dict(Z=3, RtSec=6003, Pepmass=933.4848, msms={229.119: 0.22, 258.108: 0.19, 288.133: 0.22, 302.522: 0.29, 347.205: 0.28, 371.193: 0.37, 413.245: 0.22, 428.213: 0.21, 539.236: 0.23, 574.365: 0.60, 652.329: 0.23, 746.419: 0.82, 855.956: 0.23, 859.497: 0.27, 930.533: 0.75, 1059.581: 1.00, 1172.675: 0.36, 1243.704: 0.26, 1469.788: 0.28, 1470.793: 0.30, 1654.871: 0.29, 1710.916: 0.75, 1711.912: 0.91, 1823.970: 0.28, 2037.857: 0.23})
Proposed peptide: AIIDAGM(+15.99)TWIGPSPEAIEALGDKVTAR
ID confidence: fairly high
Not ruled out: -
Modifications: oxidation on M7 | Chemical formula: C123H200N32O40S | Precursor mass error: +0.2 ppm | Share of listed intensity explained: 83% | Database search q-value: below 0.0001 | Observed mass: 2797.433 Da | Residues the ladder does not order: A1-D4, A5-W9, G11-S13, P14-E15, G21-D22, K23-V24, T25-R27
Ion assignments: 229.119: int(ID) | 288.133: int(TW) | 347.205: y3 | 371.193: int(EALG) | 413.245: b4 | 574.365: y5 | 746.419: y7 | 855.956: y17^2+ | 859.497: y8 | 930.533: y9 | 1059.581: y10 | 1172.675: y11 | 1243.704: y12 | 1469.788: y14 | 1470.793: y14 13C | 1710.916: y17 | 1711.912: y17 13C | 1823.970: y18

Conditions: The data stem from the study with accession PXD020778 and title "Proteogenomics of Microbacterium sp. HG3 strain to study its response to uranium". The sample was prepared from Microbacterium sp. Sample details: strain: HG3. The enzyme used for digestion was trypsin. Source instrument: Q Exactive HF.